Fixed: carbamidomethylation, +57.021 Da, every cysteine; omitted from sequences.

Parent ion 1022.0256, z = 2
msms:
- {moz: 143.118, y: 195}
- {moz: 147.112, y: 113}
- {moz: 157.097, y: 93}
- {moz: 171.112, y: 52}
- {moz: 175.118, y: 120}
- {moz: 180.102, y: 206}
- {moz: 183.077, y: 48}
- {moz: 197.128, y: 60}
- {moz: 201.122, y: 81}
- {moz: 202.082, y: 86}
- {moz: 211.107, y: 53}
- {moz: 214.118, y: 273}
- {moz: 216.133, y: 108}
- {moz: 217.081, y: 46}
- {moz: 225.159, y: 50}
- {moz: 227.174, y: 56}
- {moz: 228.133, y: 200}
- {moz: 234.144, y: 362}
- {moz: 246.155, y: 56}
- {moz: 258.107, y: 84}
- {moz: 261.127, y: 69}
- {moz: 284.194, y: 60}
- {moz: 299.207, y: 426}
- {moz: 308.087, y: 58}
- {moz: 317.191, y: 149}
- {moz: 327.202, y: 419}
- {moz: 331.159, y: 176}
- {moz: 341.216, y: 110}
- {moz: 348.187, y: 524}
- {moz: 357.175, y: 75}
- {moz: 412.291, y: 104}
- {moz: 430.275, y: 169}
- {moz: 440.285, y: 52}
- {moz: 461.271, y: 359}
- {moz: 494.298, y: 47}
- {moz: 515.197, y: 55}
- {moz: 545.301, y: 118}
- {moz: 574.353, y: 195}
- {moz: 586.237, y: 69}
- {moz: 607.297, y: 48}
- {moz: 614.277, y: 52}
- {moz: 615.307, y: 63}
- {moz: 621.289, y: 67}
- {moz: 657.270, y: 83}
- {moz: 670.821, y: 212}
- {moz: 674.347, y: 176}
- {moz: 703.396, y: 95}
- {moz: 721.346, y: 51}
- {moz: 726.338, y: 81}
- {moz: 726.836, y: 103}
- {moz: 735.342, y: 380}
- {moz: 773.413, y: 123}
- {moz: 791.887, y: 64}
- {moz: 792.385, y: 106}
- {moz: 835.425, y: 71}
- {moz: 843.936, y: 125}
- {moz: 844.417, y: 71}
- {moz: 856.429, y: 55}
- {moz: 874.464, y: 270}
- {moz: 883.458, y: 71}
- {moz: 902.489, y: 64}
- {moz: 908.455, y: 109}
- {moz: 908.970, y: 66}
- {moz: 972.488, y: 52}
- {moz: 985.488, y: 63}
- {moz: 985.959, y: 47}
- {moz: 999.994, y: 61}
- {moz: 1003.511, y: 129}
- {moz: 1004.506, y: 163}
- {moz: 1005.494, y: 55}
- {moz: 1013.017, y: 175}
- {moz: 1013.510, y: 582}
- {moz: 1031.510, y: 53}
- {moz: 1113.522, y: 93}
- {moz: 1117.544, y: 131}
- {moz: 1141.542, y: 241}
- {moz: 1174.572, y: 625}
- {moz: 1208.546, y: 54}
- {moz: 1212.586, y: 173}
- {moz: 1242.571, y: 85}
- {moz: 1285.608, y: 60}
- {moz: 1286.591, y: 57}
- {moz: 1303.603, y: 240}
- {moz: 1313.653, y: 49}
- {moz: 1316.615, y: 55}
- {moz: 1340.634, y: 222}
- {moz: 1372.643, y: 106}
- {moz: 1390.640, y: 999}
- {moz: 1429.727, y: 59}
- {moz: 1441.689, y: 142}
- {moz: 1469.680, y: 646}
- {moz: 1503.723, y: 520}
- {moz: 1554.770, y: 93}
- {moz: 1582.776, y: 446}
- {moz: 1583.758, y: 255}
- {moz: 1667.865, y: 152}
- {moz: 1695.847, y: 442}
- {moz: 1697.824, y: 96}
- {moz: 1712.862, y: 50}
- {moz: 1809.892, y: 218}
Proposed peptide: VQEQELREEAQEILNSK
Confidence: 0.99
PTMs: none | Precursor mass error: +4.2 ppm | Explained intensity: 47% | Bond coverage: 13 of 16 | Protein: MICOS complex subunit MIC60 (immt, Q6PFS4) | Measured neutral mass: 2042.037 Da | Residues the ladder does not order: Q4-E5, L6-R7
Peak assignments: 147.112 -> y1 +K; 234.144 -> y2 +S; 348.187 -> y3 +N; 461.271 -> y4 +L; 574.353 -> y5 +I; 703.396 -> y6 +E; 902.489 -> y8 +AQ; 843.936 -> y14²⁺; 908.455 -> y15²⁺ +E; 972.488 -> y16²⁺ +Q; 228.133 -> b2 +VQ; 357.175 -> b3 +E; 614.277 -> b5 +QE; 883.458 -> b7 +LR; 1141.542 -> b9 +EE; 1212.586 -> b10 +A; 1340.634 -> b11 +Q; 670.821 -> b11²⁺; 1469.680 -> b12 +E; 735.342 -> b12²⁺; 1582.776 -> b13 +I; 791.887 -> b13²⁺; 1695.847 -> b14 +L; 1809.892 -> b15 +N; 216.133 -> y2-H2O; 331.159 -> y3-NH3; 835.425 -> y14-NH3²⁺; 211.107 -> b2-NH3; 726.338 -> b12-H2O²⁺; 726.836 -> b12-NH3²⁺; 1441.689 -> a12; 1554.770 -> a13; 1013.017 -> p-H2O²⁺; 1013.510 -> p-NH3²⁺; 202.082 -> internal-NS; 227.174 -> internal-IL; 258.107 -> internal-QE; 341.216 -> internal-ILN; 792.385 -> b13²⁺ M+1

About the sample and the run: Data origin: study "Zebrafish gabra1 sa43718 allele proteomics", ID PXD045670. The sample originates from Danio rerio. Conditions of this sample: material: whole brain homogenate. Enzyme: trypsin. The instrument used was Q Exactive.